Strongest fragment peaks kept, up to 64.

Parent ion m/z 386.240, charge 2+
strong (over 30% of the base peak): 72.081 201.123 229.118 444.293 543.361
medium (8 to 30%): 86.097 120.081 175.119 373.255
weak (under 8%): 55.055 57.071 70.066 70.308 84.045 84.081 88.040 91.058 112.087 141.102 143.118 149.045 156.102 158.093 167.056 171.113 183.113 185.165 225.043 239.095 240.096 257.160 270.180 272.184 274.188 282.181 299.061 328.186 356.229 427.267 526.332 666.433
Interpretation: DLVAVVR
Match confidence: confident, 98%
Monoisotopic mass: 770.4650 Da; Share of listed intensity explained: 89%; Bonds covered: 5 of 6; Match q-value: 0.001; Organism: Pseudomonas aeruginosa; Measured neutral mass: 770.465 Da; Residues whose order the peaks leave open: D1-L2
Annotated peaks:
| m/z | ion |
|---|---|
| 72.081 | imm V |
| 86.097 | imm L/I |
| 88.040 | a1+ |
| 112.087 | imm R-NH3 |
| 143.118 | int VA-CO |
| 158.093 | y1-NH3+ |
| 171.113 | int VA |
| 175.119 | y1+ |
| 201.123 | a2+ |
| 229.118 | b2+ |
| 257.160 | y2-NH3+ |
| 270.180 | int VAV |
| 272.184 | y5++ |
| 274.188 | y2+ |
| 328.186 | b3+ |
| 356.229 | y3-NH3+ |
| 373.255 | y3+ |
| 427.267 | y4-NH3+ |
| 444.293 | y4+ |
| 526.332 | y5-NH3+ |
| 543.361 | y5+ |

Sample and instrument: The specimen is from Pseudomonas aeruginosa BWHPSA046. Lysate (1 mg/mL) incubated with CyC32yne 200 µM or DMSO overnight; click reaction with desthiobiotin-PEG3-azide; acetone precipitation; streptavidin enrichment; in-gel trypsin digestion; nanoLC-MS/MS on Q Exactive Plus (HCD). Experimental condition: strain: PAO1; material: total cell lysate; extract: streptavidin enrichment of desthiobiotin-clicked proteins. Digestion protease: trypsin. Instrument = Q Exactive Plus. Fragment m/z values are singly charged equivalents where a charge could be assigned, and as recorded otherwise.